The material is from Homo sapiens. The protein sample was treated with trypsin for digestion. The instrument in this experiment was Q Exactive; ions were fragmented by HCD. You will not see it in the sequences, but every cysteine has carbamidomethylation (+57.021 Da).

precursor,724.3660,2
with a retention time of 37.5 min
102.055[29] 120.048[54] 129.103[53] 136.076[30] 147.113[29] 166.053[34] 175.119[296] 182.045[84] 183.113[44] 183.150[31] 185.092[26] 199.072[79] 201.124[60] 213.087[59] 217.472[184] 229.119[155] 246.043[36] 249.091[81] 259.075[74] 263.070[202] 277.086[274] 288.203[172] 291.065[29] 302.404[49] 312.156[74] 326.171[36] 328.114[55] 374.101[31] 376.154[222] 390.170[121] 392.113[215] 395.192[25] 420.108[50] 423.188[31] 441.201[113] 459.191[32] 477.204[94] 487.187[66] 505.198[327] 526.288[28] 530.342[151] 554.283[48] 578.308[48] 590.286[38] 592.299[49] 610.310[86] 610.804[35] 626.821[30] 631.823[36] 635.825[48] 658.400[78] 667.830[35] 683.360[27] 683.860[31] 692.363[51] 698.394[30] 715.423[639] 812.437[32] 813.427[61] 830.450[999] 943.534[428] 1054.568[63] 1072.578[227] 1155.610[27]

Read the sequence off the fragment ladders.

Taking the precursor at m/z 724.3660 with its charge of 2+, we get a neutral mass of 1446.717 Da.

y series, read from the C-terminus, beginning at water plus a proton (19.018):
y1 175.119: +156.101 = R
y2 288.203: +113.084 = L/I
y? 530.342: +242.139 = maybe E + L/I, or K + N; order not shown
y? 658.400: +128.058 = Q
y? 715.423: +57.023 = G
y? 830.450: +115.027 = D
y? 943.534: +113.084 = L/I
y? 1072.578: +129.044 = E
Interval from the last y ion to the full peptide (MH+): 375.15 = unidentified residues

Start at 1.007 (a proton) and follow the b series from the N-terminus:
b2 229.119: +228.112 = maybe D + L/I, or E + V, or M + P; order not shown
b3 376.154: +147.035 = M(+15.99)
b4 505.198: +129.044 = E

Combined: [228.112 Da]M(+15.99)ELDGQ[242.139 Da]LR. These steps give only the mass of each gap. Read L as L or I.

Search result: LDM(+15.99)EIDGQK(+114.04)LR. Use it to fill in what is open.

- LD: calculated 228.111, observed 228.112
- K(+114.04): calculated 242.138, observed 242.139
Whole peptide: calculated 1446.714 Da, measured 1446.717.

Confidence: 99%
Annotated peaks:
175.119 → y1
288.203 → y2
530.342 → y3
658.400 → y4
715.423 → y5
830.450 → y6
943.534 → y7
1072.578 → y8
610.310 → y9^2+
667.830 → y10^2+
229.119 → b2
376.154 → b3
505.198 → b4
698.394 → y5-NH3
812.437 → y6-H2O
813.427 → y6-NH3
1054.568 → y8-H2O
1155.610 → y9-CH4SO
578.308 → y9-CH4SO^2+
635.825 → y10-CH4SO^2+
312.156 → b3-CH4SO
441.201 → b4-CH4SO
487.187 → b4-H2O
554.283 → b5-CH4SO
201.124 → a2
477.204 → a4
692.363 → precursor-CH4SO^2+
249.091 → int M(+15.99)E-CO
259.075 → int M(+15.99)E-H2O
263.070 → int DM(+15.99)
277.086 → int M(+15.99)E
374.101 → int DM(+15.99)E-H2O
390.170 → int M(+15.99)EI
392.113 → int DM(+15.99)E
102.055 → immonium E